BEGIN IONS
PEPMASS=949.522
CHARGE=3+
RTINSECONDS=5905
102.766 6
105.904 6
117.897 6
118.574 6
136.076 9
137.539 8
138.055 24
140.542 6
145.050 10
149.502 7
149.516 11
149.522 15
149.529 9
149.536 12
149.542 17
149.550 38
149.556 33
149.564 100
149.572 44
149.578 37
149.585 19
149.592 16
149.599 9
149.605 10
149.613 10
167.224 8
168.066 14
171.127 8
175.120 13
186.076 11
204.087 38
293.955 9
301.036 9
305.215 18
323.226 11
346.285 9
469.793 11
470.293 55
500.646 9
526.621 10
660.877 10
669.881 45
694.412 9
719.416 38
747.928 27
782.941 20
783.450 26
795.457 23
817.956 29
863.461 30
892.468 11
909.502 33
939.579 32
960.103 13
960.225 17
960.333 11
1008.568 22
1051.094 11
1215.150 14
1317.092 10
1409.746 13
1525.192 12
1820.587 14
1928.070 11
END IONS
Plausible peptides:
1) [TMTpro]-SK[TMTpro]DPSSQVGAC[Carbamidomethyl]IVNTENK[TMTpro] (prob. 99%)
Mods: a TMTpro tag on the N-terminus, a TMTpro tag on K2, carbamidomethylation on C11 and a TMTpro tag on K18; Chemical formula: C102[13C]21H207N27[15N]6O40S; Calculated monoisotopic mass: 2845.5425 Da; Cleavages seen: 10 of 17; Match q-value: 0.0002; Protein: Deoxycytidylate deaminase (Dctd, Q8K2D6); Protein's organism: Mus musculus; Observed mass: 2845.544 Da; Order not shown by the fragments: S1-D3, P4-Q7, E16-K18
Interpreted peaks:
- intact tag, 305.215
- b3++, 470.293
- b7-H2O++, 660.877
- b7++, 669.881
- y3, 694.412
- b8++, 719.416
- b9++, 747.928
- b10++, 783.450
- y4, 795.457
- b11++, 863.461
- y5-NH3, 892.468
- y5, 909.502
- b3, 939.579
- y6, 1008.568
- y10, 1409.746

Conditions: The analysed material came from Mus musculus. The digesting enzyme was trypsin. Precursors were fragmented using HCD; instrument: Orbitrap Fusion.